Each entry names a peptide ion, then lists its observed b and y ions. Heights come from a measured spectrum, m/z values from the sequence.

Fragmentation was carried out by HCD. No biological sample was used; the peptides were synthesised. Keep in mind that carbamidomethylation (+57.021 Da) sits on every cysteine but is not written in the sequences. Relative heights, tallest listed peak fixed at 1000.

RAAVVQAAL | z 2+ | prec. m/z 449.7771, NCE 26
	[132.10,240] [y1]
	[203.14,304] [y2]
	[249.16,108] [b5²⁺]
	[274.18,49] [y3]
	[299.18,19] [b3]
	[313.19,975] [b6²⁺]
	[348.71,1000] [b7²⁺]
	[384.23,89] [b8²⁺]
	[398.25,185] [b4]
	[402.23,18] [y4]
	[497.32,323] [b5]
	[501.30,5] [y5]
	[625.38,604] [b6]
	[696.42,720] [b7]
	[767.45,335] [b8]

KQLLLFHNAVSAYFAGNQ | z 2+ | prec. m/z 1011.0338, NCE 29
	[147.08,870] [y1]
	[257.16,70] [b2]
	[261.12,819] [y2]
	[318.14,407] [y3]
	[370.24,147] [b3]
	[389.18,569] [y4]
	[483.33,194] [b4]
	[533.31,155] [b9²⁺]
	[536.25,536] [y5]
	[582.85,198] [b10²⁺]
	[596.41,268] [b5]
	[626.36,179] [b11²⁺]
	[661.88,764] [b12²⁺]
	[699.31,211] [y6]
	[743.41,1000] [b13²⁺]
	[770.35,74] [y7]
	[816.95,660] [b14²⁺]
	[852.47,719] [b15²⁺]
	[857.38,80] [y8]
	[880.54,294] [b7]
	[880.98,269] [b16²⁺]
	[938.00,376] [b17²⁺]
	[946.99,195] [y17²⁺]
	[956.45,56] [y9]
	[994.58,157] [b8]
	[1065.62,324] [b9]
	[1164.69,601] [b10]
	[1251.72,151] [b11]
	[1278.59,102] [y12]
	[1322.76,336] [b12]
	[1485.82,210] [b13]
	[1632.89,55] [b14]

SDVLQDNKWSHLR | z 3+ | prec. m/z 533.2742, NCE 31
	[175.12,123] [y1]
	[203.07,268] [b2]
	[213.13,10] [y3²⁺]
	[288.20,57] [y2]
	[302.13,264] [b3]
	[349.69,13] [y5²⁺]
	[413.74,31] [y6²⁺]
	[415.22,39] [b4]
	[425.26,73] [y3]
	[470.76,129] [y7²⁺]
	[512.29,232] [y4]
	[528.27,189] [y8²⁺]
	[592.30,439] [y9²⁺]
	[648.84,1000] [y10²⁺]
	[698.37,855] [y5]
	[698.38,855] [y11²⁺]
	[755.89,141] [y12²⁺]
	[826.47,54] [y6]
	[940.51,61] [y7]
	[1055.54,125] [y8]
	[1183.60,19] [y9]

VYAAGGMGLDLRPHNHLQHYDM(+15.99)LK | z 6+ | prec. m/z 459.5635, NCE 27
	[147.11,206] [y1]
	[263.14,236] [b2]
	[334.18,274] [b3]
	[405.21,106] [b4]
	[407.23,86] [y3]
	[411.69,55] [y6²⁺]
	[462.23,140] [b5]
	[518.26,89] [b15³⁺]
	[519.26,283] [b6]
	[522.26,180] [y4]
	[532.27,125] [y8²⁺]
	[568.95,67] [y13³⁺]
	[600.80,99] [y9²⁺]
	[606.65,460] [y14³⁺]
	[644.99,1000] [y15³⁺]
	[651.34,573] [b13²⁺]
	[657.82,94] [y10²⁺]
	[682.68,80] [y16³⁺]
	[685.32,149] [y5]
	[701.69,588] [y17³⁺]
	[745.37,89] [y18³⁺]
	[774.87,74] [y12²⁺]
	[783.38,80] [y20³⁺]
	[822.38,96] [y6]

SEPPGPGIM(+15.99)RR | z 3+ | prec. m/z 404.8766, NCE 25
	[175.12,38] [y1]
	[217.08,167] [b2]
	[314.13,3] [b3]
	[373.21,8] [y6²⁺]
	[401.72,47] [y7²⁺]
	[450.25,426] [y8²⁺]
	[498.77,1000] [y9²⁺]
	[563.30,2] [y10²⁺]